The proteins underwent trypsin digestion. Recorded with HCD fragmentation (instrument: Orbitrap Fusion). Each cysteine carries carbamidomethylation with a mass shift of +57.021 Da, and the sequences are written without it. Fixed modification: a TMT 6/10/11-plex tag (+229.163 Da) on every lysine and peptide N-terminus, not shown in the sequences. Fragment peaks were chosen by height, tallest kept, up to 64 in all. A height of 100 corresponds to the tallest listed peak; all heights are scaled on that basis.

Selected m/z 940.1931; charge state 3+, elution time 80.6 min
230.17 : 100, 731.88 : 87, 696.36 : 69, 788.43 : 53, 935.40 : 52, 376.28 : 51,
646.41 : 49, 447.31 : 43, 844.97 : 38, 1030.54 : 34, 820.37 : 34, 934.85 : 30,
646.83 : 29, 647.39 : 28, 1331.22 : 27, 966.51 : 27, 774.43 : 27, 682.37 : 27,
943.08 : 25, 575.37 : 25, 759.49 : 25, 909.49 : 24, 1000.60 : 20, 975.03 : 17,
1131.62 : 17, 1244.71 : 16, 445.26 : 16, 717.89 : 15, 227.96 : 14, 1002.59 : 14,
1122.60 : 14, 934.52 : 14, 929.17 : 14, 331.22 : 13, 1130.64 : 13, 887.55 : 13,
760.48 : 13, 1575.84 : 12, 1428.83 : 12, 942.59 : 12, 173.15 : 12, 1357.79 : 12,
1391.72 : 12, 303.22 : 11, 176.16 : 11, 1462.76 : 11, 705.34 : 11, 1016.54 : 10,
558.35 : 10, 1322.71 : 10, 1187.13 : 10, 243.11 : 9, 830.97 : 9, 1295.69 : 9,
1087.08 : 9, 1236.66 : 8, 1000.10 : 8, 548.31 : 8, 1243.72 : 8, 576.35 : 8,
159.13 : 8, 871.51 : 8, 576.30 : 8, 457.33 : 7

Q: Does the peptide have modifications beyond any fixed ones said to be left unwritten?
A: The answer is no.

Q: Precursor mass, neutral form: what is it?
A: Computed: 2817.557 Da. Method: (m/z − 1.00728) × 3.

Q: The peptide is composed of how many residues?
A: 19 residues long.

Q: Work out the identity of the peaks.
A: {"230.17": "tag ion", "731.88": "b9²⁺", "696.36": "b8²⁺", "788.43": "b10²⁺", "935.40": "b6", "376.28": "y1", "646.41": "y4", "447.31": "y2", "844.97": "b11²⁺", "1030.54": "b14²⁺", "820.37": "b5", "934.85": "precursor-NH3³⁺ 13C", "646.83": "b7²⁺", "966.51": "b13²⁺", "575.37": "y3", "759.49": "y5", "909.49": "b12²⁺", "445.26": "b2", "1122.60": "b16²⁺", "934.52": "precursor-NH3³⁺", "331.22": "b1", "1130.64": "y8", "887.55": "y6", "1575.84": "b10", "942.59": "y13²⁺", "1391.72": "b8", "303.22": "a1", "1462.76": "b9", "705.34": "b4", "558.35": "y3-NH3", "243.11": "internal NQ", "1087.08": "b15²⁺", "1000.10": "y14²⁺", "548.31": "a3", "1243.72": "y9", "576.30": "b3", "457.33": "internal KV"}

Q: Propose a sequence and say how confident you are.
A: TNMEDDKVALLENQLAQAK
Confidence in the match: 99%